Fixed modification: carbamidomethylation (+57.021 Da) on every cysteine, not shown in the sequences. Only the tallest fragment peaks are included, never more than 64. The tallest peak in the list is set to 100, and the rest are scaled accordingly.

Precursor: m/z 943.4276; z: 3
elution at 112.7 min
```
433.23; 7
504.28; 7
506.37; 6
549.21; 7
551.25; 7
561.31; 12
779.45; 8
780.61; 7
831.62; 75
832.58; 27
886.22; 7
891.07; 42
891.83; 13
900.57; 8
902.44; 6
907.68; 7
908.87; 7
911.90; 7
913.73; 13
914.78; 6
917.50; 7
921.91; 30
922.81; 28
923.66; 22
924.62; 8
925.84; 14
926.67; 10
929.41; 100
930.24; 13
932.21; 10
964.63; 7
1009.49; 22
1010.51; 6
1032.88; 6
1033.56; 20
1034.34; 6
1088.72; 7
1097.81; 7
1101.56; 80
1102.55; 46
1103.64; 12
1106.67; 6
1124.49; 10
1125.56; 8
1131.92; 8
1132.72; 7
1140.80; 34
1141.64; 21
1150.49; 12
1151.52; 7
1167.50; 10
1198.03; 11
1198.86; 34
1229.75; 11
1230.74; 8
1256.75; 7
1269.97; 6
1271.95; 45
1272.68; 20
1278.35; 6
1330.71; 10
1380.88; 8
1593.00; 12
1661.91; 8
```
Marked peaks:
504.28  y(4)
1101.56  y(9)
551.25  y(9) 2+
1229.75  y(10) +K
1330.71  y(11) +T
1661.91  y(14) +PSF
831.62  y(14) 2+
1032.88  y(17) 2+ +CGW
1140.80  y(19) 2+ +SQ
1198.03  y(20) 2+ +D
1271.95  y(21) 2+ +F
891.07  y(22) 3+ +K
549.21  b(4)
1167.50  b(9)
1150.49  b(9)-NH3
1102.55  y(9) iso1
1151.52  b(9)-NH3 iso1
1230.74  y(10) iso1
Sequence: [Carbamyl]-DKFDSQCGWPSFTKPIEEEVEEK
Match confidence: favoured
Other contenders: DK[Carbamyl]FDSQCGWPSFTKPIEEEVEEK (outside chance)
The fragments leave the site open.
Source protein: Peptide methionine sulfoxide reductase MsrB (msrB, P54155)
Protein's organism: Bacillus subtilis
Neutral mass: 2827.261 Da

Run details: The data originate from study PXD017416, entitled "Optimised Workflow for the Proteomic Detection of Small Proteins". Material from Bacillus subtilis subsp. subtilis str. 168 was analysed. Conditions of this sample: strain: 168 trp+; material: cells; extract: Lys-C digest; method: LTQ Orbitrap Elite, CID. Fragmentation | CID. The fragment scans are low resolution (about ±0.5 m/z).